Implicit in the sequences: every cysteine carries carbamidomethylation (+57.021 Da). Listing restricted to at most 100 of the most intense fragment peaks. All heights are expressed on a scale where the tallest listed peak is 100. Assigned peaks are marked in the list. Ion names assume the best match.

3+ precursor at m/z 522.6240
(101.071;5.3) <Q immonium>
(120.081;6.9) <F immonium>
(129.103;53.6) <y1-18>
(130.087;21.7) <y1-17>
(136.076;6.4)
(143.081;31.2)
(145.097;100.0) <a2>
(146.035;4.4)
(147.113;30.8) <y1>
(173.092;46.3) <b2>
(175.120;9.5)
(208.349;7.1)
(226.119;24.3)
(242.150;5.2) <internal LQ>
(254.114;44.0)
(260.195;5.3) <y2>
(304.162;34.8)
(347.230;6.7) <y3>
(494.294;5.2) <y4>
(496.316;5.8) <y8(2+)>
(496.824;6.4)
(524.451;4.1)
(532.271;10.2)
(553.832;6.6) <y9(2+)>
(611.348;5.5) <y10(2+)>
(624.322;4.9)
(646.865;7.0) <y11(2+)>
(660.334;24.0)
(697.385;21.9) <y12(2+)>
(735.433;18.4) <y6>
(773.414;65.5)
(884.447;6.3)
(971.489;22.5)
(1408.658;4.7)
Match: TATADDKKLQFSLK
Estimated confidence: 99%
Mods: none
Calculated mass: 1564.8461 Da
Mass error: +2.6 ppm
Matched intensity: 53%
Cleavages seen: 10 of 13
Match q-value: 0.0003
Protein: Transcription factor BTF3 (BTF3, P20290)
Observed mass: 1564.850 Da
Residues whose order the peaks leave open: T1-A2, L9-Q10

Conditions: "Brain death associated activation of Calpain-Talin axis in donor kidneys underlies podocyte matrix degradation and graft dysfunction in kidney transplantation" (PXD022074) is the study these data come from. The origin of the sample is Homo sapiens. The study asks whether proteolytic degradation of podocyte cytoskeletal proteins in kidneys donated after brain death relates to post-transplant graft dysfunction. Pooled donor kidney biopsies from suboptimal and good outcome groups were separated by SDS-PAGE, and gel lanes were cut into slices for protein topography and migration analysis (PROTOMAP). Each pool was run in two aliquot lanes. Conditions of this sample: run type: fraction series; material: kidney cortex biopsy, pooled; fraction: gel slice 18. Digestion protease: trypsin. What were the spectra measured on? Q Exactive HF.